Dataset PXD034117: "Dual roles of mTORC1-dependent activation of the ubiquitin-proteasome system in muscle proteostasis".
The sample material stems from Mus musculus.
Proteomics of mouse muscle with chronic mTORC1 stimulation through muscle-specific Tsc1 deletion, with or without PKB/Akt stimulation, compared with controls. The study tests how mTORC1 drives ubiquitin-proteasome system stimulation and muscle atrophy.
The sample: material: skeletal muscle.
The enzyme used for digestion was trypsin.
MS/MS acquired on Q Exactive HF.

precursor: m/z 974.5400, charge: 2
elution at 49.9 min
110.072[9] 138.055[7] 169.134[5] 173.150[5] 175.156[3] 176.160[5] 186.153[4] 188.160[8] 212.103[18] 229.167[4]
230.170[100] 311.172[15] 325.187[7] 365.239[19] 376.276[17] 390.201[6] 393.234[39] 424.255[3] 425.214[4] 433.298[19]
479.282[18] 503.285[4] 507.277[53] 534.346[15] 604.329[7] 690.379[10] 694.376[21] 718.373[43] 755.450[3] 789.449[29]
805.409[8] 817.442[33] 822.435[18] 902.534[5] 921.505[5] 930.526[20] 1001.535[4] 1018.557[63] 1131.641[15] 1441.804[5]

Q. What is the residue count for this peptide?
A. Residues: 13.

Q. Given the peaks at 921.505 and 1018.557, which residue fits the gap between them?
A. The gap is 97.052, which matches proline (P), residue mass 97.053.

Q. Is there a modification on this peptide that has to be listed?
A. Yes, the peptide is modified: a TMT 6/10/11-plex tag on the N-terminus, carbamidomethylation on C10 and a TMT 6/10/11-plex tag on K13.

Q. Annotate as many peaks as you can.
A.
| m/z | ion |
|---|---|
| 212.103 | internal NP |
| 230.170 | whole tag |
| 311.172 | internal PNV |
| 325.187 | internal PVQ |
| 365.239 | a1 |
| 376.276 | y1 |
| 393.234 | b1 |
| 424.255 | internal PNVL |
| 425.214 | internal NPNV |
| 433.298 | y2 |
| 479.282 | a2 |
| 507.277 | b2 |
| 534.346 | y3 |
| 604.329 | b3 |
| 690.379 | a4 |
| 694.376 | y4 |
| 718.373 | b4 |
| 789.449 | a5 |
| 805.409 | y5-NH3 |
| 817.442 | b5 |
| 822.435 | y5 |
| 902.534 | a6 |
| 921.505 | y6 |
| 930.526 | b6 |
| 1001.535 | y7-NH3 |
| 1018.557 | y7 |
| 1131.641 | y8 |
| 1441.804 | y11 |

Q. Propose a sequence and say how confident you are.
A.
1) (+229.16)-YNPNVLPVQC(+57.02)TGK(+229.16) (almost certain)

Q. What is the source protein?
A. Sodium/potassium-transporting ATPase subunit beta-1 (Atp1b1, P14094), residues 205 to 217.

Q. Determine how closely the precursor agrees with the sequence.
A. theoretical_mz=974.5400; error=0.0 ppm.